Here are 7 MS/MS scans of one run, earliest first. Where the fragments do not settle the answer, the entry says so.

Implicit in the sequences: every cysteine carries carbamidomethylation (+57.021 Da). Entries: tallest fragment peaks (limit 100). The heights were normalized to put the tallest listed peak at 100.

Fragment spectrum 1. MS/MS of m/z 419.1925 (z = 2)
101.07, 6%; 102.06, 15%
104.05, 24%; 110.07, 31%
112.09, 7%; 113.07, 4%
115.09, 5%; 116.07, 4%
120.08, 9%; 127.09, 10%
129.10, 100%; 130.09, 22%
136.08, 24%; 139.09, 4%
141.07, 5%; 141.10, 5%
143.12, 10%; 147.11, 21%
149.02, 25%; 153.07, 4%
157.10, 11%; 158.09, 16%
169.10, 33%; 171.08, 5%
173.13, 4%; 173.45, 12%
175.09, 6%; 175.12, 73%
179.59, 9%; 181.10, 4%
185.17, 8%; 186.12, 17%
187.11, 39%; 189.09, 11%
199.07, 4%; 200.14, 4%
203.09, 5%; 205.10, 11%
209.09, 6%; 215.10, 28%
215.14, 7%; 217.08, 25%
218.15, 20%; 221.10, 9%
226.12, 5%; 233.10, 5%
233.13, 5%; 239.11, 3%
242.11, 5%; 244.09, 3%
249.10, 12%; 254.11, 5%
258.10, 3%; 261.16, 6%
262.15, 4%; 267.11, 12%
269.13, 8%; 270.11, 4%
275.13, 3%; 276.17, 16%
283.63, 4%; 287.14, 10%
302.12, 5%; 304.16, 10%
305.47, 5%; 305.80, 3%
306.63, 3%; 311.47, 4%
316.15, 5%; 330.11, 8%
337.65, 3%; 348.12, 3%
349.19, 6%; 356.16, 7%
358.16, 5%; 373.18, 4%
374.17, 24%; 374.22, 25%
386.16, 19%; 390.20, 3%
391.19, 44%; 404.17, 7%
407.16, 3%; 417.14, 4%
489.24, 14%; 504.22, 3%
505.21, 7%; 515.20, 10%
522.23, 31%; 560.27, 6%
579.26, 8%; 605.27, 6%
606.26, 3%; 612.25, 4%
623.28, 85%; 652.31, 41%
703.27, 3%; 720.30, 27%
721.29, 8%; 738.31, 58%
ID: VDTMSER
Est. probability: 99%
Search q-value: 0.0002; Protein: Cytokinin riboside 5'-monophosphate phosphoribohydrolase (HMPREF0397_2071, D5RFT6); Precursor neutral mass: 836.370 Da
Marked peaks: 175.12 -> y1 | 304.16 -> y2 | 391.19 -> y3 | 522.23 -> y4 | 623.28 -> y5 | 738.31 -> y6 | 215.10 -> b2 | 316.15 -> b3 | 158.09 -> y1-NH3 | 287.14 -> y2-NH3 | 373.18 -> y3-H2O | 374.17 -> y3-NH3 | 504.22 -> y4-H2O | 505.21 -> y4-NH3 | 605.27 -> y5-H2O | 606.26 -> y5-NH3 | 720.30 -> y6-H2O | 187.11 -> a2 | 330.11 -> internal DTM-H2O | 348.12 -> internal DTM | 102.06 -> immonium E | 104.05 -> immonium M | 112.09 -> immonium R-NH3

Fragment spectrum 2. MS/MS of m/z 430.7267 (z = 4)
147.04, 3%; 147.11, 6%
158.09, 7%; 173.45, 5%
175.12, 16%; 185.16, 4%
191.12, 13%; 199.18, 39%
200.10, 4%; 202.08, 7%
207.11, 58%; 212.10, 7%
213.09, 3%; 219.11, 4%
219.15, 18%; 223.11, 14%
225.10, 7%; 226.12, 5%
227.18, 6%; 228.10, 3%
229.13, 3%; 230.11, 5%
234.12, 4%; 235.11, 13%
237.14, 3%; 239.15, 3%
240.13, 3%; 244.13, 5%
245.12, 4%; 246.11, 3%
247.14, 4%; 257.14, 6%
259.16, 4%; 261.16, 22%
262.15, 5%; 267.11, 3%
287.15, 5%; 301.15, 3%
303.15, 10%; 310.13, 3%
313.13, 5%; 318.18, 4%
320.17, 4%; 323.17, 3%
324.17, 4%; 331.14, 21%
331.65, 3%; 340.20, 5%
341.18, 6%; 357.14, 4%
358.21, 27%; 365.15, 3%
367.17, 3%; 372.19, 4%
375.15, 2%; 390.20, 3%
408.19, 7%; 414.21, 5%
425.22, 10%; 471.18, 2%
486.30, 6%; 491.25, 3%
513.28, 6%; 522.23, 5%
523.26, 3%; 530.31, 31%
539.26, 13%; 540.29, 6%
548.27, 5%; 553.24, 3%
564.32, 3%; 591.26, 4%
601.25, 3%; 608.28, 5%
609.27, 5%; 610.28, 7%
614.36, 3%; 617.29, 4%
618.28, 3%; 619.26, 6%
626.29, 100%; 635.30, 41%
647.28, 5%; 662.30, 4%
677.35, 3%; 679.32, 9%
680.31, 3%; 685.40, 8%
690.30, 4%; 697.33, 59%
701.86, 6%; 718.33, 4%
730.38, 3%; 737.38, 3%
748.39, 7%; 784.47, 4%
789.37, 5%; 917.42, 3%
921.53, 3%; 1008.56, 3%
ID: VFAGAEHSHVAQKPNK
Est. probability: 90%
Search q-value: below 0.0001; Protein: Large ribosomal subunit protein uL13 (rplM, D5R9X0); Precursor neutral mass: 1718.878 Da
Marked peaks: 147.11 -> y1 | 261.16 -> y2 | 358.21 -> y3 | 486.30 -> y4 | 614.36 -> y5 | 685.40 -> y6 | 784.47 -> y7 | 921.53 -> y8 | 1008.56 -> y9 | 701.86 -> y13++ | 737.38 -> y14++ | 247.14 -> b2 | 318.18 -> b3 | 730.38 -> b14++ | 244.13 -> y2-NH3 | 340.20 -> y3-H2O | 341.18 -> y3-NH3 | 219.15 -> a2
Probably co-isolated: YASNYSR (2+), giving 175.12 -> y1 | 235.11 -> b2 | 262.15 -> y2 | 425.22 -> y3 | 539.26 -> y4 | 626.29 -> y5 | 697.33 -> y6

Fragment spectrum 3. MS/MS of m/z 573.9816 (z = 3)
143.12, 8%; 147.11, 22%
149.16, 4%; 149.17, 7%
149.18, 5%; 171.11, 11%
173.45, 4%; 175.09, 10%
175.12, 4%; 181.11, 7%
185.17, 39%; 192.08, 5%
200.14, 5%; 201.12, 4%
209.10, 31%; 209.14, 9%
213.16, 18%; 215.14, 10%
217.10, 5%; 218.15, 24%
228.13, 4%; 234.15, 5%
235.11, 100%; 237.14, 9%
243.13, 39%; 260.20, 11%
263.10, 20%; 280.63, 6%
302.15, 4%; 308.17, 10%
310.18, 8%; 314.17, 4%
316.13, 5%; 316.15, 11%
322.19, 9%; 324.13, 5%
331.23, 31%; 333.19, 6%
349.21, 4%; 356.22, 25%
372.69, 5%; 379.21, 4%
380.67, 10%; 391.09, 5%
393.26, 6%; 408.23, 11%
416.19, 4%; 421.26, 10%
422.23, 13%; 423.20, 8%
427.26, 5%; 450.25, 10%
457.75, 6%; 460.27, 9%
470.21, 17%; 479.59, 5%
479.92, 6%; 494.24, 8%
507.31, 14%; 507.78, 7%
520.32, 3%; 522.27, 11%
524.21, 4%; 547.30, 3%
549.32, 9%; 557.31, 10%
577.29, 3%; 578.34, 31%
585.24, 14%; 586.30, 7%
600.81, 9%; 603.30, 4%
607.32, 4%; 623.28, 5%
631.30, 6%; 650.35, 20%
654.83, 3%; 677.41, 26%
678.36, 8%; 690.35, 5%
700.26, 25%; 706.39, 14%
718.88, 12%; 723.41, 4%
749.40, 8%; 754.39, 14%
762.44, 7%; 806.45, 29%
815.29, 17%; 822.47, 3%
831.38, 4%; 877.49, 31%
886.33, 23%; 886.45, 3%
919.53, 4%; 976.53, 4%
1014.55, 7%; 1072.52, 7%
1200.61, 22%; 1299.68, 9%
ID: VLAHVGEHAEVAGFRK
Est. probability: 99%
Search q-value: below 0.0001; Protein: Trigger factor (tig, Q8R5Z2); Precursor neutral mass: 1718.923 Da
Marked peaks: 147.11 -> y1 | 507.31 -> y4 | 578.34 -> y5 | 677.41 -> y6 | 806.45 -> y7 | 877.49 -> y8 | 1014.55 -> y9 | 507.78 -> y9++ | 1200.61 -> y11 | 600.81 -> y11++ | 1299.68 -> y12 | 650.35 -> y12++ | 718.88 -> y13++ | 479.59 -> y13+++ | 754.39 -> y14++ | 213.16 -> b2 | 421.26 -> b4 | 520.32 -> b5 | 706.39 -> b7 | 422.23 -> b8++ | 457.75 -> b9++ | 522.27 -> b10++ | 607.32 -> b12++ | 185.17 -> a2 | 393.26 -> a4 | 228.13 -> internal VAG | 308.17 -> internal AHV | 322.19 -> internal LAH | 324.13 -> internal GEH | 423.20 -> internal HVGE | 479.92 -> y13+++ M+1

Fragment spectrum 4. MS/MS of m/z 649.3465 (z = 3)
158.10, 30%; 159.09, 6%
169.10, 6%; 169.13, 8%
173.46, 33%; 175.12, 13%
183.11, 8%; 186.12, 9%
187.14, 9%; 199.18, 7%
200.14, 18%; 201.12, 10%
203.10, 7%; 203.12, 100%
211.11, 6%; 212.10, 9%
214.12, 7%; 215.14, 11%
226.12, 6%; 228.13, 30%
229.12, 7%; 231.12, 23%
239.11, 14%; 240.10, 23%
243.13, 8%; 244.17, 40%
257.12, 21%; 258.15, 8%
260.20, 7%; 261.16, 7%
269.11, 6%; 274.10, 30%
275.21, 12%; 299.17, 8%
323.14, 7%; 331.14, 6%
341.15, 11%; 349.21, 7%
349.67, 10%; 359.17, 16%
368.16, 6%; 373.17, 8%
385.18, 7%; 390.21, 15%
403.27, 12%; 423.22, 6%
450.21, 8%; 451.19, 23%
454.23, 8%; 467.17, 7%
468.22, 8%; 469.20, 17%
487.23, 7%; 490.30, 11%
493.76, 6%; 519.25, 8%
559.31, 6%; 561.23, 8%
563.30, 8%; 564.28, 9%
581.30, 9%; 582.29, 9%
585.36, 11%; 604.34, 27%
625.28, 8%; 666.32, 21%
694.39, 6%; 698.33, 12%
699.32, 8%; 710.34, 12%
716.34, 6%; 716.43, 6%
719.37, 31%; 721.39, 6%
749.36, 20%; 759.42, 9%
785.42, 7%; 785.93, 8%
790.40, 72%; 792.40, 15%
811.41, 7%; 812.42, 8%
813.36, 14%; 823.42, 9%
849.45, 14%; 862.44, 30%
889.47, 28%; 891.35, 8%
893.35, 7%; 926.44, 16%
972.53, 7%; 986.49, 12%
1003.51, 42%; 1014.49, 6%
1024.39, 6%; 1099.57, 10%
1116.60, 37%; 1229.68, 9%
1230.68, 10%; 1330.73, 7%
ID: unassigned
Precursor neutral mass: 1945.018 Da
A peptide near this m/z would explain some peaks: MVQQQTILNVADNSGAKK (3+), giving 231.12 -> b2 | 275.21 -> y2 | 359.17 -> b3 | 403.27 -> y4 | 487.23 -> b4 | 490.30 -> y5 | 604.34 -> y6 | 716.34 -> b6 | 719.37 -> y7 | 790.40 -> y8 | 889.47 -> y9 | 1003.51 -> y10 | 1116.60 -> y11 | 1229.68 -> y12 | 1330.73 -> y13

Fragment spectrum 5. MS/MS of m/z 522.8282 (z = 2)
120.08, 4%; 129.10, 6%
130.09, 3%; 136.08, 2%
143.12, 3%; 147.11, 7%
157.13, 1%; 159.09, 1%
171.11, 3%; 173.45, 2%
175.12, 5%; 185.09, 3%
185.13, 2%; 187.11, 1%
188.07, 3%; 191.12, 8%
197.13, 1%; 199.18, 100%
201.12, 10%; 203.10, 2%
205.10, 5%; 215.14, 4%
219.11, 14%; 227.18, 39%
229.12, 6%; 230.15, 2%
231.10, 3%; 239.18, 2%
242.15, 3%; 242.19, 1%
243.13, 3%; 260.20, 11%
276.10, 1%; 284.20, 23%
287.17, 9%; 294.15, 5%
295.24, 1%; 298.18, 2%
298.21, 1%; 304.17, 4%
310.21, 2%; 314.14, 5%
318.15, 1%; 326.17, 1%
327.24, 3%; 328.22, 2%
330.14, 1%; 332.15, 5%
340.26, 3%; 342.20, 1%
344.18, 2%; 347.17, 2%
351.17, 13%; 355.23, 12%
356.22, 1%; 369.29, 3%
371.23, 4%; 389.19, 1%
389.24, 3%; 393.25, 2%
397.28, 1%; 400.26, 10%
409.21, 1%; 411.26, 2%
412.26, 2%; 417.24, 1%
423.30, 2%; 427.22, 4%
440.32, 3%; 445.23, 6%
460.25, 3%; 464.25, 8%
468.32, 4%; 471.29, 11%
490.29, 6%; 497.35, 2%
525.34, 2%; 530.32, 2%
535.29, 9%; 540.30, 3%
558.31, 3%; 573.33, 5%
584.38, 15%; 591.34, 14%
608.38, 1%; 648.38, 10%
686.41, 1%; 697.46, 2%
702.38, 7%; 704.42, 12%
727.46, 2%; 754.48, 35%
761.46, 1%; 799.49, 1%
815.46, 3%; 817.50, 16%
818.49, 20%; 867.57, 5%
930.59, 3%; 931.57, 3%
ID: IIGILALGM(+15.99)K
Est. probability: 99%
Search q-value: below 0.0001; Protein: Phosphoglucosamine mutase (glmM, Q8R6A7); Precursor neutral mass: 1043.642 Da
Marked peaks: 147.11 -> y1 | 294.15 -> y2 | 351.17 -> y3 | 464.25 -> y4 | 535.29 -> y5 | 648.38 -> y6 | 761.46 -> y7 | 818.49 -> y8 | 931.57 -> y9 | 227.18 -> b2 | 284.20 -> b3 | 397.28 -> b4 | 129.10 -> y1-H2O | 130.09 -> y1-NH3 | 230.15 -> y2-CH4SO | 287.17 -> y3-CH4SO | 400.26 -> y4-CH4SO | 471.29 -> y5-CH4SO | 584.38 -> y6-CH4SO | 697.46 -> y7-CH4SO | 754.48 -> y8-CH4SO | 867.57 -> y9-CH4SO | 199.18 -> a2 | 369.29 -> a4 | 242.15 -> internal ALG | 298.21 -> internal ILA | 318.15 -> internal LGM(+15.99) | 355.23 -> internal GILA | 389.19 -> internal ALGM(+15.99)
Probably co-isolated: LLLLTTELK (2+), giving 260.20 -> y2 | 340.26 -> b3 | 389.24 -> y3 | 490.29 -> y4 | 591.34 -> y5 | 704.42 -> y6 | 817.50 -> y7 | 930.59 -> y8

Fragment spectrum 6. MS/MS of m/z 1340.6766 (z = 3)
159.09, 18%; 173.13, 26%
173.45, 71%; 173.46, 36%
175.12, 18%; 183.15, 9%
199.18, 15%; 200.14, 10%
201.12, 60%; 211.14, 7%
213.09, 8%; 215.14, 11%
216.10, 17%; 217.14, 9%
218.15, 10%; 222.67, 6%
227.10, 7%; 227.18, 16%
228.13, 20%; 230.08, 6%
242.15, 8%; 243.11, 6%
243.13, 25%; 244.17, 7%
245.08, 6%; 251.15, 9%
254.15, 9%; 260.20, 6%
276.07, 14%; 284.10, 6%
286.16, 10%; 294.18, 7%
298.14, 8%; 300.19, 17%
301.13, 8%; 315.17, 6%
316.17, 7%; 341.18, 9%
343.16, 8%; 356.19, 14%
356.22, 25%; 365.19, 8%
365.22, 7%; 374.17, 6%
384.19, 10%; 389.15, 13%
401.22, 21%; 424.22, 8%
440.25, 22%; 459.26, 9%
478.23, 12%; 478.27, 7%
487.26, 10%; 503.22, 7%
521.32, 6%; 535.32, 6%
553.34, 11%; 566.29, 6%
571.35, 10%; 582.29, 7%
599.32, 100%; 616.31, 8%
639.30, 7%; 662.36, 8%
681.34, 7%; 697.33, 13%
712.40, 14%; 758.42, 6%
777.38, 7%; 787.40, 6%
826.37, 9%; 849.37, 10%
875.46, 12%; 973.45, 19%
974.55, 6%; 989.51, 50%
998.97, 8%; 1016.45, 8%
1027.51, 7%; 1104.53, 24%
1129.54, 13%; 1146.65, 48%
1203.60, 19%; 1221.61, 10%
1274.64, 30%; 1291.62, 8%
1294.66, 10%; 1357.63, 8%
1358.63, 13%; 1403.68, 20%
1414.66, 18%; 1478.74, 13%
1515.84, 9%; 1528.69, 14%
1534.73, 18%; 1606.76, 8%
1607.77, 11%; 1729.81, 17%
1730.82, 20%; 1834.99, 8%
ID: unidentified
Precursor neutral mass: 4019.008 Da

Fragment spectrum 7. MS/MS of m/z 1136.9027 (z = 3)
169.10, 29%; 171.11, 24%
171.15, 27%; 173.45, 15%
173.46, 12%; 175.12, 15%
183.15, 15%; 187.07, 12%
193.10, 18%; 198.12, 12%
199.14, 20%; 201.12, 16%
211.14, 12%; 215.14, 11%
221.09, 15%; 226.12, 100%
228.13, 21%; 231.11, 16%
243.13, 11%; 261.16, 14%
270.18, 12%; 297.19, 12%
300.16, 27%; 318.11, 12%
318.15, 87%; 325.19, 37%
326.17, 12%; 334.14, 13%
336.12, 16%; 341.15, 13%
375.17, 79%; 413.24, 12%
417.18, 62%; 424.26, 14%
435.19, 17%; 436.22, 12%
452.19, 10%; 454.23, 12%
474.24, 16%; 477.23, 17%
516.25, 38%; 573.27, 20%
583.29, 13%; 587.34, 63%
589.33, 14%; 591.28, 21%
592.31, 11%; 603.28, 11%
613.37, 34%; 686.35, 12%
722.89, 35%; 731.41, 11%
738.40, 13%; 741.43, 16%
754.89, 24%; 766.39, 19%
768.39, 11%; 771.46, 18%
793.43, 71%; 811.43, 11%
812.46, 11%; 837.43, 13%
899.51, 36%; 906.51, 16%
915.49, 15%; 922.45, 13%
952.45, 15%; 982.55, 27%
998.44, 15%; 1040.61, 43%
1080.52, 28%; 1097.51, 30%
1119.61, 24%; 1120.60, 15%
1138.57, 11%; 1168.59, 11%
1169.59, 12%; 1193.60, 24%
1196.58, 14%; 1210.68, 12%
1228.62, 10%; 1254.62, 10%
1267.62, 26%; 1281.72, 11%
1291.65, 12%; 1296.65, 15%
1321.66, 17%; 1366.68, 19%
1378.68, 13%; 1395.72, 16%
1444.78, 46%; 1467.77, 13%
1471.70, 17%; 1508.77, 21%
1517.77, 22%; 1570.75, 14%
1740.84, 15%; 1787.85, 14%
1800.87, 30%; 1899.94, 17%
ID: VVAMDLHADQIQGFFDIPLDHM(+15.99)QALPLMAR
Est. probability: 99%
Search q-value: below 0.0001; Protein: Ribose-phosphate pyrophosphokinase (prs, Q8RHM2); Precursor neutral mass: 3407.686 Da
Marked peaks: 175.12 -> y1 | 587.34 -> y5 | 771.46 -> y7 | 899.51 -> y8 | 592.31 -> y10++ | 1508.77 -> y13 | 754.89 -> y13++ | 811.43 -> y14++ | 199.14 -> b2 | 270.18 -> b3 | 516.25 -> b5 | 766.39 -> b7 | 837.43 -> b8 | 952.45 -> b9 | 1080.52 -> b10 | 1193.60 -> b11 | 1321.66 -> b12 | 1378.68 -> b13 | 1787.85 -> b16 | 982.55 -> y9-CH4SO | 1119.61 -> y10-CH4SO | 1444.78 -> y13-CH4SO | 722.89 -> y13-CH4SO++ | 171.15 -> a2 | 738.40 -> a7 | 318.11 -> internal AMD | 326.17 -> internal DIP | 417.18 -> internal VAMD | 452.19 -> internal HADQ

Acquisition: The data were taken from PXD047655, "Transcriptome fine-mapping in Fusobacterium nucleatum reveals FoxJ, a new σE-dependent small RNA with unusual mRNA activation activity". The sample is from Fusobacterium nucleatum subsp. nucleatum ATCC 23726. Conditions of this sample: strain: ATCC 23726; material: cells; genome: NZ_CP028109.1. Digestion: trypsin. Mass spectrometer: Orbitrap Fusion. Fragmentation method: HCD.